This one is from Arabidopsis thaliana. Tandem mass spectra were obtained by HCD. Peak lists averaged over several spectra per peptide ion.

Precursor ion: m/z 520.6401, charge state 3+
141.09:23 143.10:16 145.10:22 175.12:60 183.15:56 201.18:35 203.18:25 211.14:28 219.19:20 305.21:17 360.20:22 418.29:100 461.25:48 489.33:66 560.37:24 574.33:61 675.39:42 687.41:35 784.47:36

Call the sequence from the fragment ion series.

The precursor, m/z 520.6401 with charge state 3+, has neutral mass 1558.898 Da.

Stepping through the y ions from the C-terminus, beginning from water plus a proton (19.018):
y1 175.12: +156.10 = R
y3 360.20: +185.08 = a gap (could be A + N, or G + Q, in either order)
y4 461.25: +101.05 = T
y5 574.33: +113.08 = L/I
y6 687.41: +113.08 = L/I
y7 784.47: +97.06 = P
Going from the last y ion to the whole peptide (MH+): 775.44 = an open gap

Series: b; read from: N-terminus; start: a proton (1.007):
b1 418.29: +417.28 = L/I with the terminal +304.21
b2 489.33: +71.04 = A
b3 560.37: +71.04 = A
b4 675.39: +115.02 = D

Joining the ladders at b 675.39 and y 784.47: 101.05 = T

Putting the steps together: [+304.2054]-LAADTPLLT<gap 185.08>R. This is not a full sequence. L stands for leucine or isoleucine, which have the same mass.

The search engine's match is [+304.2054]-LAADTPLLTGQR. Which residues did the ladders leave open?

Gap 185.08 -> GQ (185.080)
The whole peptide comes to 1558.899 Da, against 1558.898 measured.

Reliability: 99%
Marked peaks: 175.12: y1, 360.20: y3, 461.25: y4, 574.33: y5, 687.41: y6, 784.47: y7, 418.29: b1, 489.33: b2, 560.37: b3, 675.39: b4, 183.15: int. PL-CO, 211.14: int. PL, 305.21: cleaved tag